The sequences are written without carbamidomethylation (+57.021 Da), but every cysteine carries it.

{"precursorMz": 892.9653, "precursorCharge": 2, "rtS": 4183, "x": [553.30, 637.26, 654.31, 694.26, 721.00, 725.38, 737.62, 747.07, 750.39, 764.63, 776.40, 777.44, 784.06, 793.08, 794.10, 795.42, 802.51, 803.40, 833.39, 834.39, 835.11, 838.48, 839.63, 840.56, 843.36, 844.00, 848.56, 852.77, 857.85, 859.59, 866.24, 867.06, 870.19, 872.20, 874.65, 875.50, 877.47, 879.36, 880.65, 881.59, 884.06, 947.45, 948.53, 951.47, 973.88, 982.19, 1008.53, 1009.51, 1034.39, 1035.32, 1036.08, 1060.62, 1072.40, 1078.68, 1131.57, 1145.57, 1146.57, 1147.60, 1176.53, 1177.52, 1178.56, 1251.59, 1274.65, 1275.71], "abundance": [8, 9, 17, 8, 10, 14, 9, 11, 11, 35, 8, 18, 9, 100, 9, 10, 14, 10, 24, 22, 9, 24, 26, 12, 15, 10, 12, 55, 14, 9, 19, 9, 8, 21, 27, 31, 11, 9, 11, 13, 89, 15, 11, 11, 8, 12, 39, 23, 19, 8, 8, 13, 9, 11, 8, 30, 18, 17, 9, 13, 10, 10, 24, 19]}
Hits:
  VTGPGVEHGILATYQSR	0.99
Modifications: none
Molecular formula: C78H125N23O25
Calculated mass: 1783.9217 Da
Error: -3.2 ppm
Share of listed intensity explained: 46%
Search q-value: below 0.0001
Measured neutral mass: 1783.916 Da
Assignments:
793.08: y15²⁺
884.06: prec-H2O²⁺
1008.53: y9
764.63: y14²⁺
1145.57: y10
1274.65: y11
838.48: y7
1009.51: y9 isotope
1275.71: y11 isotope
777.44: b8
1146.57: y10 isotope
654.31: y5
947.45: b10
725.38: y6
1060.62: b11
948.53: b10 isotope
951.47: y8
637.26: y5-NH3
553.30: y4
1131.57: b12

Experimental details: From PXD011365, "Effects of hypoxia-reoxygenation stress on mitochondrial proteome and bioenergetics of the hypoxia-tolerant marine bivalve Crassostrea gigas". Sample organism: Magallana gigas. Sample conditions: material: gill mitochondria; extract: phosphoprotein-enriched mitochondrial proteins. Cleavage enzyme: trypsin. Peptides were fragmented with CID. Fragment tolerance: 0.5 m/z.